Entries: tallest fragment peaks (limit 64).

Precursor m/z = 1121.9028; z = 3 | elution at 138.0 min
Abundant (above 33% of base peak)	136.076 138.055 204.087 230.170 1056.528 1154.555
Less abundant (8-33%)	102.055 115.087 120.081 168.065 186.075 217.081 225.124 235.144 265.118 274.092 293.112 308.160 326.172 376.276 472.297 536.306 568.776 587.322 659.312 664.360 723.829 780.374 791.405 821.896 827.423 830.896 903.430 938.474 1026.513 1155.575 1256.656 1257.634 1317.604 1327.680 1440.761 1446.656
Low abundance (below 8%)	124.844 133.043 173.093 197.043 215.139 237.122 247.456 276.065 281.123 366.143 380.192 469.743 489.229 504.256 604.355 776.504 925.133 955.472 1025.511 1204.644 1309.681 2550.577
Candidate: [+229.1629]-IEN[+0.9840]GFFSEYELTYVLATVTQYQC[+57.0215]K[+229.1629] via the M+1 peak 0.90
Chemical formula: C149[13C]8H234N30[15N]2O47S
Explained intensity: 62%
Source protein: Complement factor H (CFH, A0A8C0S2A6)
Protein positions: 452-475
Peak identities:
136.076	imm Y
1154.555	b8
1056.528	y6
230.170	intact tag
1155.575	y7
120.081	imm F
293.112	EY internal
587.322	b3
536.306	y2
938.474	b6
1317.604	b9
376.276	y1
664.360	y3
791.405	b5
827.423	y4
265.118	TY internal
1256.656	y8
1327.680	y9
102.055	imm E
1446.656	b10
472.297	b2
1026.513	b7 isotope
217.081	SE internal
1440.761	y10
1309.681	y9-H2O
215.139	LT internal
237.122	TY-CO internal
133.043	imm C(cam)
1025.511	b7
955.472	y5
173.093	AT internal

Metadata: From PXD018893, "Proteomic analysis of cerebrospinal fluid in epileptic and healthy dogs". Source species: Canis lupus familiaris. CSF proteins (35 µg) reduced, alkylated, acetone-precipitated, trypsin-digested, TMT sixplex labelled with pooled internal standard; nanoLC on 50 cm PepMap C18, 120 min gradient, Q Exactive Plus positive mode DDA Top8 with HCD. Sample details: material: cerebrospinal fluid. The sample was digested using trypsin. What were the spectra measured on? Q Exactive Plus.